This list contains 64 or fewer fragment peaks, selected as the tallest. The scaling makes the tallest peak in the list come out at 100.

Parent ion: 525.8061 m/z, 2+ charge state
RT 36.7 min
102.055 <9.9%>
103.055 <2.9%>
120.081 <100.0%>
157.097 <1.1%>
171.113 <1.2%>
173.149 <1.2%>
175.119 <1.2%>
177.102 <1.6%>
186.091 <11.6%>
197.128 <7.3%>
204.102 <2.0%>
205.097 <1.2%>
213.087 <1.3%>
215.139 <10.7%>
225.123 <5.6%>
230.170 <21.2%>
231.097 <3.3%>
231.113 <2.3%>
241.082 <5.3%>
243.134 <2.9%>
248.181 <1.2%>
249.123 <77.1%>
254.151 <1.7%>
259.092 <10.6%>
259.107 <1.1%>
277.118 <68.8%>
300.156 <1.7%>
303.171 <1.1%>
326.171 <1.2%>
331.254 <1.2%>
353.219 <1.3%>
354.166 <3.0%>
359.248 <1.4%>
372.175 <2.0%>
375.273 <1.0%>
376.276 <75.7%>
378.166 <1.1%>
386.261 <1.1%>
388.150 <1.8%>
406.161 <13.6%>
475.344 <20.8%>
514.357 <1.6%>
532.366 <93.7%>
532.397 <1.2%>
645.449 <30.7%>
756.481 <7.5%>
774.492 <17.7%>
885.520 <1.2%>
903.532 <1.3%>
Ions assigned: y1 +K[+229.1629] (376.276), y2 +V (475.344), y3 +G (532.366), y4 +L (645.449), y5 +E (774.492), y6 +E (903.532), b2 +FE (277.118), b3 +E (406.161), y1-NH3 (359.248), y3-H2O (514.357), y5-H2O (756.481), y6-H2O (885.520), b2-H2O (259.107), b3-H2O (388.150), a2 (249.123), a3 (378.166), internal GV (157.097), internal LG (171.113), internal EL-CO (215.139), internal EL-H2O (225.123), internal EE-CO (231.097), internal EE-H2O (241.082), internal EL (243.134), internal EE (259.092), internal ELG (300.156), internal EEL-H2O (354.166), internal EEL (372.175), imm(E) (102.055), imm(F) (120.081), tag ion (230.170)
Best candidate: FEELGVK[+229.1629]
Probability correct: 0.99
Molecular formula: C46[13C]4H80N9[15N]O14
Calculated mass: 1049.5960 Da
Cleavages seen: 6 of 6
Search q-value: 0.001
Taxon: Rattus norvegicus
Precursor neutral mass: 1049.598 Da
Order taken from the database: none

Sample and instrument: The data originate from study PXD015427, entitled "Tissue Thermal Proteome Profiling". Species of origin: Rattus norvegicus. Digestion protease: trypsin. The peptide ions were fragmented by HCD; the mass spectrometer was Q Exactive.